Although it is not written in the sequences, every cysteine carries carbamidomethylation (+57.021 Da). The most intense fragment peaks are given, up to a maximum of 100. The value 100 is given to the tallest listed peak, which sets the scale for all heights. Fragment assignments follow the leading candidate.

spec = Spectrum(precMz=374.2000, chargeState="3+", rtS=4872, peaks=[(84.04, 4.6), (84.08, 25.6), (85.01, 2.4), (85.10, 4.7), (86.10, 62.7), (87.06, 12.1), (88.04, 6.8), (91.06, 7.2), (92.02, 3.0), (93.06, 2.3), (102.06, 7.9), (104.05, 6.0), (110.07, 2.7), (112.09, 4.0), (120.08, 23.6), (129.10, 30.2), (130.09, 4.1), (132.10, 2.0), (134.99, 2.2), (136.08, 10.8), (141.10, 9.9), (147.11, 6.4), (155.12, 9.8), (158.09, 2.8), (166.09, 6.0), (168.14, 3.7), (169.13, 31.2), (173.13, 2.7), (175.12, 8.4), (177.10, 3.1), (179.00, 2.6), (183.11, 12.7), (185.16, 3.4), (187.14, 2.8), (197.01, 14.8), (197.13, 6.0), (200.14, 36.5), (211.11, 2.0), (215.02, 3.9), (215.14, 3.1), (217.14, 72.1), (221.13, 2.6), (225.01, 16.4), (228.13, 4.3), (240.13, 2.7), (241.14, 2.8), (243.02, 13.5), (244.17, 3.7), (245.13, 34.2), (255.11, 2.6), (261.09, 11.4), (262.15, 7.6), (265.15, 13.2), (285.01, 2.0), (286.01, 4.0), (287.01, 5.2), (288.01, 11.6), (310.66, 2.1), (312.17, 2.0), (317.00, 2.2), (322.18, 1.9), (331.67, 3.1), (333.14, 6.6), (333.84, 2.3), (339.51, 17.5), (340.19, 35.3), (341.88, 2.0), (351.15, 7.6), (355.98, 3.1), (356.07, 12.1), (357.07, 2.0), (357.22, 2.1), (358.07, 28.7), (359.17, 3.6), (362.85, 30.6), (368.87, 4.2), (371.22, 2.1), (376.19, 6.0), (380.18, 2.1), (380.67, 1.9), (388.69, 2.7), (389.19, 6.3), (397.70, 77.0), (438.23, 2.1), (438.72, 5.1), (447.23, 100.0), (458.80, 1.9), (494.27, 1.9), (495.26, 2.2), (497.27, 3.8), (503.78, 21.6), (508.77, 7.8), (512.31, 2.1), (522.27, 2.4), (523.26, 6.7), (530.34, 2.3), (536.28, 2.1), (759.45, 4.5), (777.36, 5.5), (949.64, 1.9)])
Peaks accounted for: {"y1": 175.12, "y2": 262.15, "y3": 376.19, "y4": 523.26, "y5++": 340.19, "y6++": 397.70, "y7++": 447.23, "y8++": 503.78, "b2": 228.13, "y1-NH3": 158.09, "y3-NH3": 359.17, "y5-NH3++": 331.67, "y6-NH3": 777.36, "y6-H2O++": 388.69, "y6-NH3++": 389.19, "y7-H2O++": 438.23, "y7-NH3++": 438.72, "y8-NH3++": 495.26, "b2-NH3": 211.11, "a1": 87.06, "a2": 200.14, "immonium L/I": 86.10, "immonium D": 88.04, "immonium R-NH3": 112.09, "immonium F": 120.08}
Candidates: {"NLVDRFNSR": "99%"}
Modified residues: none; Share of listed intensity explained: 43%; Bond coverage: 8 of 8; Protein: Tryptophan--tRNA ligase (trpS, P67592); Location: 157-165; Organism: Staphylococcus aureus; Order taken from the database: none

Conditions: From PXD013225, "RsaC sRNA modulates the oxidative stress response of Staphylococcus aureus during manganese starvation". The sample under study is from Staphylococcus aureus. Experimental condition: material: cytoplasmic proteins; method: label-free nanoLC-MS/MS. Cleavage enzyme: trypsin.